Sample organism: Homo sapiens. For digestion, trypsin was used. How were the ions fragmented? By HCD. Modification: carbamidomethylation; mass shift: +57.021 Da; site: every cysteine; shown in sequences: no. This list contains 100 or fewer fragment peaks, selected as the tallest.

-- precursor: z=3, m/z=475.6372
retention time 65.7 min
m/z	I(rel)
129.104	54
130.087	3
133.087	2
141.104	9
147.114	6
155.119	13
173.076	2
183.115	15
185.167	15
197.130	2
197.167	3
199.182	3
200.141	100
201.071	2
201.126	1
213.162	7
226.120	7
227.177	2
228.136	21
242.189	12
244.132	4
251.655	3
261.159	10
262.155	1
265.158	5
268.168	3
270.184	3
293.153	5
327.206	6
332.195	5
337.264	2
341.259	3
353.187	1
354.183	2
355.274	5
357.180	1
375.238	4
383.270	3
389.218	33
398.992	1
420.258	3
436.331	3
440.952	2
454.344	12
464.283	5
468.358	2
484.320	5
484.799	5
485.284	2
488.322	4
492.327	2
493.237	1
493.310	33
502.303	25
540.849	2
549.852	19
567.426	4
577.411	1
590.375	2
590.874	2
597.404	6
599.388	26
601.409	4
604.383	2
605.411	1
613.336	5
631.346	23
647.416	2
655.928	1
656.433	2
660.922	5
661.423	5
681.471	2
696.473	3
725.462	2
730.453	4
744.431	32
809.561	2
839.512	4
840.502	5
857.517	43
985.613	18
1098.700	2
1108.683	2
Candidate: NIVLKLLELGANK
Estimated confidence: 0.99
Modifications: none
Error: +9.5 ppm
Share of listed intensity explained: 78%
Source protein: Ankyrin repeat, SAM and basic leucine zipper domain-containing protein 1 (ASZ1, Q8WWH4)
Location: 196-208
Neutral mass: 1423.890 Da
Residues whose order the peaks leave open: none
Labelled peaks: y1-H2O 129.10, y1-NH3 130.09, y1 147.11, int. IV-CO 185.17, int. LL-CO 199.18, a2 200.14, int. IV 213.16, int. LL 227.18, b2 228.14, int. LK 242.19, y2-NH3 244.13, y5²⁺ 251.66, y2 261.16, b3 327.21, y3 332.20, int. VLK 341.26, int. LKL 355.27, y4 389.22, y8-H2O²⁺ 420.26, int. IVLK 454.34, int. LKLL 468.36, int. KLLE 484.32, y9-NH3²⁺ 484.80, y9²⁺ 493.31, y5 502.30, y10-H2O²⁺ 540.85, y10²⁺ 549.85, y11-NH3²⁺ 590.87, y11²⁺ 599.39, y6-H2O 613.34, y6 631.35, y12-NH3²⁺ 647.42, y12²⁺ 655.93, b6 681.47, y7 744.43, y8-H2O 839.51, y8 857.52, y9 985.61, y10 1098.70